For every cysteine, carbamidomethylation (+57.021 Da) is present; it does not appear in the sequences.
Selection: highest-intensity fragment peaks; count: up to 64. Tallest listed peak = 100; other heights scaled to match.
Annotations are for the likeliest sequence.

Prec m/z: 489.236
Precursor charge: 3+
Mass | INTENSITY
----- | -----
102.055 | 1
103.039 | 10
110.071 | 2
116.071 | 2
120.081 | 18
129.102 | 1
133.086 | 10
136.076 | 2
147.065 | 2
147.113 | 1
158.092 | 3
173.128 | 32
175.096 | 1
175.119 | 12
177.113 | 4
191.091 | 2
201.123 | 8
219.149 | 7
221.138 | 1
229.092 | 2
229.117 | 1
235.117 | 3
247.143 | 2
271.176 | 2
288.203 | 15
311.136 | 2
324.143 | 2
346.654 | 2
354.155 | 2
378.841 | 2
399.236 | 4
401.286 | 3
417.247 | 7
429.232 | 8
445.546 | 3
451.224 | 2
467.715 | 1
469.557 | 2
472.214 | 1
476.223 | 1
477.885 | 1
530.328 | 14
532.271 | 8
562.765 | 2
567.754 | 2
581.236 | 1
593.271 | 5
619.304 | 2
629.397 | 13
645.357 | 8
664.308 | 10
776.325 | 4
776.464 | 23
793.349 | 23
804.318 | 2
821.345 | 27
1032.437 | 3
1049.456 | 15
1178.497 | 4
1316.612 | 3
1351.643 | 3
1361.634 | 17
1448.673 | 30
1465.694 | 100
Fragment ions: {"y1": 175.119, "y2": 288.203, "y3": 417.247, "y4": 532.271, "y5": 645.357, "y9++": 562.765, "y10++": 619.304, "y11": 1351.643, "y11+++": 451.224, "b2": 229.092, "b7": 821.345, "b9": 1049.456, "b10": 1178.497, "y1-NH3": 158.092, "y2-NH3": 271.176, "y3-H2O": 399.236, "b7-NH3": 804.318, "b9-NH3": 1032.437, "a7": 793.349, "precursor": 1465.694, "imm(E)": 102.055}
Candidates:
* NNLLQAELDELR and a calcium ion in place of two protons (+37.947 Da), position not fixed by the fragments (prob. 90%)

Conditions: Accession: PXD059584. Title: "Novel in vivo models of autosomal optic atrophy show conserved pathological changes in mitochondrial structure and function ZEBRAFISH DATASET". Material from Danio rerio was analysed. Conditions of this sample: material: larval heads. enzyme=trypsin. Spectra from Q Exactive. These are deconvoluted peaks, so an ion of higher charge, the precursor included, can appear at its 1+ m/z.